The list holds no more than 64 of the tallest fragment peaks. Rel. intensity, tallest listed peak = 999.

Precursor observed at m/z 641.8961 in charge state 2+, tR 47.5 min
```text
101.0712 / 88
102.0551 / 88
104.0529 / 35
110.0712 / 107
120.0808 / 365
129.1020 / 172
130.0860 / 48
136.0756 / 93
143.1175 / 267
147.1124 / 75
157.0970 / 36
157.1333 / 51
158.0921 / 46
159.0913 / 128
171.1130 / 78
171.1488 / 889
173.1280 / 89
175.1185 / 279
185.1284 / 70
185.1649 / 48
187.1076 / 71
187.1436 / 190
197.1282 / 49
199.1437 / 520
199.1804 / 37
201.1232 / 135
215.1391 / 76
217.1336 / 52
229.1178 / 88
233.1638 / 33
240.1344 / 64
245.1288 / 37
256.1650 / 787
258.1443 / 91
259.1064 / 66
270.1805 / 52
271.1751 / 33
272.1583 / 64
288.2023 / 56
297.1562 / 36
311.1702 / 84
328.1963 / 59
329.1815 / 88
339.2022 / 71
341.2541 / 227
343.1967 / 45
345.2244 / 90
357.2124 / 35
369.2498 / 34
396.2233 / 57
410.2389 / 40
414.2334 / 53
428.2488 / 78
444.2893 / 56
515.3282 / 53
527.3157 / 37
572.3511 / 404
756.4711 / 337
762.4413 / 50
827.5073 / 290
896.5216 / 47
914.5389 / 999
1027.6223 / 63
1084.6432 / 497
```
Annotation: {"175.1185": "y1 +R", "288.2023": "y2 +L", "345.2244": "y3 +G", "444.2893": "y4 +V", "515.3282": "y5 +A", "572.3511": "y6 +G", "756.4711": "y8 +IA", "827.5073": "y9 +A", "914.5389": "y10 +S", "1027.6223": "y11 +I", "1084.6432": "y12 +G", "199.1437": "b2 +VV", "256.1650": "b3 +G", "369.2498": "b4 +I", "527.3157": "b6 +SA", "158.0921": "y1-17", "271.1751": "y2-17", "328.1963": "y3-17", "896.5216": "y10-18", "171.1488": "a2", "341.2541": "a4", "129.1020": "int(VG-28)", "143.1175": "int(GI-28)", "157.0970": "int(VG)", "157.1333": "int(AI-28)", "171.1130": "int(GI)", "173.1280": "int(IS-28)", "185.1284": "int(AI)", "201.1232": "int(IS)", "240.1344": "int(GIS-18)", "258.1443": "int(GIS)", "270.1805": "int(VGI)", "272.1583": "int(ISA)", "329.1815": "int(GISA)", "343.1967": "int(SAIA)", "357.2124": "int(VGIS)"}
Proposed peptide: VVGISAIAGAVGLR, 0.99
PTMs: none; Formula: C57H103N17O16; Precursor error: +0.6 ppm; Matched intensity: 76%; Cleavages seen: 11 of 13

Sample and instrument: Digested with trypsin. Instrument = Q Exactive.